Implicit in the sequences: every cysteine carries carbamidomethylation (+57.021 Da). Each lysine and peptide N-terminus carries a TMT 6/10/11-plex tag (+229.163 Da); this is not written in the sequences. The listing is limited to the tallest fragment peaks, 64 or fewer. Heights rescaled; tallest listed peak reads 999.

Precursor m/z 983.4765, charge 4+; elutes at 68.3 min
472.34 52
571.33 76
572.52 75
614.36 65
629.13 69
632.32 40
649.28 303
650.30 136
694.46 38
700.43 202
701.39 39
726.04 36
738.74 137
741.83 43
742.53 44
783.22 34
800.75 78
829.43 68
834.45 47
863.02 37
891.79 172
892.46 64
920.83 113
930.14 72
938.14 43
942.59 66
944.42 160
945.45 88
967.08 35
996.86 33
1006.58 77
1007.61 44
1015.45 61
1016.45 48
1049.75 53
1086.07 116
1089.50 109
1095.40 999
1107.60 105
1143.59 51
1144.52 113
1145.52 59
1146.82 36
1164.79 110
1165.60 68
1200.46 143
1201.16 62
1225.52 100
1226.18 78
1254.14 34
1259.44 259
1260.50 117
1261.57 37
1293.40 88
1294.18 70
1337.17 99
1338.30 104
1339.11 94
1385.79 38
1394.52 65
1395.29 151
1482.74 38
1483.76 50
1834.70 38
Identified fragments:
  649.28 y6
  1259.44 b9
  700.43 b4
  891.79 y20+++
  944.42 b6
  1200.46 y17++
  738.74 y15+++
  650.30 y6 isotope
  1260.50 b9 isotope
  920.83 y12++
  1144.52 b8
  1164.79 y16++
  1338.30 b20++
  1225.52 b18++
  945.45 b6 isotope
  1293.40 y19++
  1006.58 y7
  571.33 b3
  829.43 b5
  1015.45 b7
  1145.52 b8 isotope
  1049.75 y14++
  472.34 b2
  1143.59 y8
  1016.45 b7 isotope
  1007.61 y7 isotope
  741.83 y11++
  632.32 y6-NH3
  701.39 b4 isotope
  1482.74 y11
Possible identities:
  NQVEEDAEDSGEADDEEKPEIHKPGQNSF, confident
Modified residues: only the fixed ones | Monoisotopic mass: 3929.8648 Da | Error: +3.1 ppm | Backbone bonds with an ion: 19 of 28 | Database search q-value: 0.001 | Termini: one end was not made by the enzyme | Stretches of unproven order: N1-Q2, G11-E12, P19-E20, P24-F29

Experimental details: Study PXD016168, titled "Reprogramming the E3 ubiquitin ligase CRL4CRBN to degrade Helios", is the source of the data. Species of origin: Homo sapiens. Sample conditions: run type: fraction series; strain: Jurkat; material: cells; health: T-cell acute lymphoblastic leukemia cell line; time: 4 hours; tmt channels: vehicle (DMSO) x3, ALV1 1 µM, ALV2 1 µM; fraction: 2. The protein sample was treated with trypsin for digestion. The peptide ions were fragmented by CID; the mass spectrometer was Orbitrap Fusion Lumos. Fragments were measured at unit resolution, so match them within 0.5 m/z.